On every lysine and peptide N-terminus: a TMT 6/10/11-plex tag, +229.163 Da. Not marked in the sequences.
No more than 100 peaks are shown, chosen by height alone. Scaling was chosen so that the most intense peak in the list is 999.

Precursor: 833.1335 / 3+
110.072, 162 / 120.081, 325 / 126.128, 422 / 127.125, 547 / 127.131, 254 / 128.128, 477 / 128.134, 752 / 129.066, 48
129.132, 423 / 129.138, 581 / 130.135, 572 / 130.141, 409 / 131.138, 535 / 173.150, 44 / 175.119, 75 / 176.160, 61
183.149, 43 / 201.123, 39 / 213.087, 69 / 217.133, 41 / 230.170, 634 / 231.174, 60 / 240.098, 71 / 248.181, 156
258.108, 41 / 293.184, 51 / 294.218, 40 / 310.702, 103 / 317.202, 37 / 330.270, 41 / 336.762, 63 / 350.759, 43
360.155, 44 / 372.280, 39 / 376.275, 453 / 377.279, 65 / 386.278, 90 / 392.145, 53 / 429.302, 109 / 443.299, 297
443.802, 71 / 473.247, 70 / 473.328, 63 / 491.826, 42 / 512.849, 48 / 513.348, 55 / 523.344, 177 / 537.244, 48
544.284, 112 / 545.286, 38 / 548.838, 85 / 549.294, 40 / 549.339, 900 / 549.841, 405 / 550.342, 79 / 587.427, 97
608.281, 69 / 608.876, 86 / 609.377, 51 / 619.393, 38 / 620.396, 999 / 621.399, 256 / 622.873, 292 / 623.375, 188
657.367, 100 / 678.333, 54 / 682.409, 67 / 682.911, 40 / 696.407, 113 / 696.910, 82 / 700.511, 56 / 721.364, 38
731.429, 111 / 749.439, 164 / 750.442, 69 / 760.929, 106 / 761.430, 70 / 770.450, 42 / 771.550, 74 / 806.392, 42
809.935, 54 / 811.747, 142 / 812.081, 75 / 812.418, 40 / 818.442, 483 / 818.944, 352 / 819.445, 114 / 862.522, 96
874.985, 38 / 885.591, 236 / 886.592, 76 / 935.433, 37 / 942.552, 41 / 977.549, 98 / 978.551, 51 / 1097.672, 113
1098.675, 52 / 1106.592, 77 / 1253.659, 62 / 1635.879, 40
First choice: KIANPDFFEDLEPFK
Assignment confidence: almost certain
Molecular formula: C110[13C]12H184N21[15N]3O31 | Calculated monoisotopic mass: 2496.3873 Da | Bond coverage: 14 of 14 | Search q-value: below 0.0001 | Species: Equus caballus | Order taken from the database: none
Annotation:
imm F	120.081
tag reporter	126.128
tag reporter	127.125
tag reporter	127.131
tag reporter	128.128
tag reporter	128.134
tag reporter	129.132
tag reporter	129.138
tag reporter	130.135
tag reporter	130.141
tag reporter	131.138
internal PD	213.087
whole tag	230.170
whole tag M+1	231.174
b(1)^2	294.218
y(3)^2	310.702
b(2)^2	350.759
internal PDF	360.155
y(1)	376.275
y(1) M+1	377.279
b(3)^2	386.278
internal FED	392.145
b(4)^2	443.299
b(4)^2 M+1	443.802
b(5)^2	491.826
y(2)	523.344
b(6)^2	549.339
b(6)^2 M+1	549.841
b(6)^2 M+2	550.342
b(1)	587.427
y(3)	620.396
y(3) M+1	621.399
b(7)^2	622.873
b(7)^2 M+1	623.375
b(8)^2	696.407
b(8)^2 M+1	696.910
b(2)	700.511
y(4)-18	731.429
y(4)	749.439
y(4) M+1	750.442
b(9)^2	760.929
b(9)^2 M+1	761.430
b(3)	771.550
b(10)-17^2	809.935
b(10)^2	818.442
b(10)^2 M+1	818.944
b(10)^2 M+2	819.445
y(5)	862.522
b(11)^2	874.985
b(4)	885.591
b(4) M+1	886.592
y(6)	977.549
y(6) M+1	978.551
b(6)	1097.672
b(6) M+1	1098.675
y(7)	1106.592
y(8)	1253.659
b(10)	1635.879

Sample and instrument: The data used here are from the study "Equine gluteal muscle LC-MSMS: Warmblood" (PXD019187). Taxonomy: Equus caballus. Sample details: strain: Warmblood; material: gluteus medius muscle; mixed groups: myofibrillar myopathy and control horses in one TMT10 set; extract: RIPA buffer protein extract, tryptic peptides. Proteins were proteolysed with trypsin. Spectra from Q Exactive HF.